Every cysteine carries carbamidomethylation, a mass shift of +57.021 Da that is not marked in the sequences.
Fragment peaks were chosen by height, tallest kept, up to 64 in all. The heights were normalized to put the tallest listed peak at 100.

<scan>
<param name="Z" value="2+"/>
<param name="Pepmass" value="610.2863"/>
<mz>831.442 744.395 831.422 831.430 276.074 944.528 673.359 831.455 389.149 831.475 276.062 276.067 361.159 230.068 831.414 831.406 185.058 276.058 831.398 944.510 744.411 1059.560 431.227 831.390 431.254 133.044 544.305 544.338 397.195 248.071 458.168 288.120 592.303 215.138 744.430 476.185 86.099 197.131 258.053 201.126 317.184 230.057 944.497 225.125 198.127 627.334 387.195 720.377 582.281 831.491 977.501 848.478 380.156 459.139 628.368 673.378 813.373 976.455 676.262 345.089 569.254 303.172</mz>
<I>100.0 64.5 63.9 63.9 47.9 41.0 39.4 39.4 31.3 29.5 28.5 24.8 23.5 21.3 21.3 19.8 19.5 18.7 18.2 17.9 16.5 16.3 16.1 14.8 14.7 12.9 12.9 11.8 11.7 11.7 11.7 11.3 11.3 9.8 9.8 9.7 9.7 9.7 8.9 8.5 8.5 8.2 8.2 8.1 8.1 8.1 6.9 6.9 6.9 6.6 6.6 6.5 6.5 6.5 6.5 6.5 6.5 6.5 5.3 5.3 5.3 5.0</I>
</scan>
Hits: {"CDISAEIQQR": "99%"}
Calculated monoisotopic mass: 1218.5663 Da
Share of listed intensity explained: 33%
Cleavages seen: 7 of 9
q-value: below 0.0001
Protein match: Protein PML (PML, P29590)
Taxon: Homo sapiens
Neutral mass: 1218.558 Da
Ions assigned: y2 +QR 303.172, y5 +EIQ 673.359, y6 +A 744.395, y7 +S 831.430, y8 +I 944.510, y9 +D 1059.560, b2 +CD 276.067, b3 +I 389.149, b4 +S 476.185, b6 +AE 676.262, b2-H2O 258.053, b4-H2O 458.168, a1 133.044, a2 248.071, a3 361.159, internal-SAE 288.120, immonium L/I 86.099

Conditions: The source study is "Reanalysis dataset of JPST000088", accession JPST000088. The sample was sourced from Homo sapiens. The enzyme used for digestion was trypsin. Acquisition was done on TripleTOF 5600.